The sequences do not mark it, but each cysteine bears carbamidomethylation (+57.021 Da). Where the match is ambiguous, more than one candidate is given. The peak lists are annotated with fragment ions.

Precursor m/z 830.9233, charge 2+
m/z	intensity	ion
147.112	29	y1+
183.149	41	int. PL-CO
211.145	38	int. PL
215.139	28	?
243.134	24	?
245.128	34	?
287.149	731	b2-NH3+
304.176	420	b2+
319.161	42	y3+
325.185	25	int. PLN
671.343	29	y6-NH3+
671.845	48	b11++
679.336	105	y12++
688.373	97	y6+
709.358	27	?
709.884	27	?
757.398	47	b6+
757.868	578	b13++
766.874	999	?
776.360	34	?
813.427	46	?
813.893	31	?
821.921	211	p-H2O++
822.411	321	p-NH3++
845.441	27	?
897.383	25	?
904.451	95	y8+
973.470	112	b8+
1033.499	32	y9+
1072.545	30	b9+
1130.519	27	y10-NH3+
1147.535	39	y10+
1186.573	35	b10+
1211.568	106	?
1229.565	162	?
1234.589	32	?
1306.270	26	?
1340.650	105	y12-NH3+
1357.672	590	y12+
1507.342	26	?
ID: FRPLNESEVNRGDK
Chance of being right: 99%
Other contenders: nothing close
Modifications: none
Elemental formula: C70H113N23O24
Precursor error: -0.5 ppm
Share of listed intensity explained: 70%
Cleavages seen: 9 of 13
Order not shown by the fragments: F1-R2, P3-L4, S7-E8, G12-D13

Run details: The material is from Homo sapiens. Conditions of this sample: material: primary meningeal cells; extract: tryptic digest, total proteome. Proteins were digested with trypsin. Instrument used: Q Exactive HF.